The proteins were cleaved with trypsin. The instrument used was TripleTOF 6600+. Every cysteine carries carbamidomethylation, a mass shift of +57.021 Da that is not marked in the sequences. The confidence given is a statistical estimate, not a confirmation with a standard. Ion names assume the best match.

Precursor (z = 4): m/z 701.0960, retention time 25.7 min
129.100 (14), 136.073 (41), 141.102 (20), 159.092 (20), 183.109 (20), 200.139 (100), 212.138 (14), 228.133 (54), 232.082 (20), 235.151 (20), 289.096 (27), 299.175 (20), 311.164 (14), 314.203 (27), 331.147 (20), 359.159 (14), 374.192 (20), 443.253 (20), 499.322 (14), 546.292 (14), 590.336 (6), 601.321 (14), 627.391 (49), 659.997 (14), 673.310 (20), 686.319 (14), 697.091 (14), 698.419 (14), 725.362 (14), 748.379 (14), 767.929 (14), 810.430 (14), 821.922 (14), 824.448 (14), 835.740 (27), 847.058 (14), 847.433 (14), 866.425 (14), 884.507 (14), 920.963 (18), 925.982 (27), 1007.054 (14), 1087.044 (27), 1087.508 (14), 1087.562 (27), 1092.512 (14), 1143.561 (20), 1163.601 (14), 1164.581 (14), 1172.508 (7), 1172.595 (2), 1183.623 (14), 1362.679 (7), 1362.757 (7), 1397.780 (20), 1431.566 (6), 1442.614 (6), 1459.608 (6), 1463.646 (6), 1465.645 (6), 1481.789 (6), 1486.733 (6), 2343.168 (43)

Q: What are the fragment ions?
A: {"Imm-Y": 136.07, "Imm-W": 159.09, "a2": 200.14, "b2": 228.13, "int ACG": 289.10, "b3": 299.18, "y5^2+": 314.20, "y5": 627.39, "y6": 698.42, "y13^2+": 767.93, "y14^2+": 824.45, "y7": 884.51, "y18^2+": 1087.04, "y19^2+": 1143.56, "y10": 1183.62, "y12": 1397.78, "y20": 2343.17}

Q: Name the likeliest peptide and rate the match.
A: NIACGLCYSDIHTLQGNWAPLNRK
P(correct): 99%

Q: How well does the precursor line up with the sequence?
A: Computed m/z 701.0957, giving +0.4 ppm error.

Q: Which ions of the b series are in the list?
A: b2 and b3.

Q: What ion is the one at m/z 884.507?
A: m/z 884.507 is due to y7, that is, the last 7 residues (WAPLNRK), charge 1+.

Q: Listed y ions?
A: y5, y6, y7, y10, y12, y13, y14, y18, y19 and y20.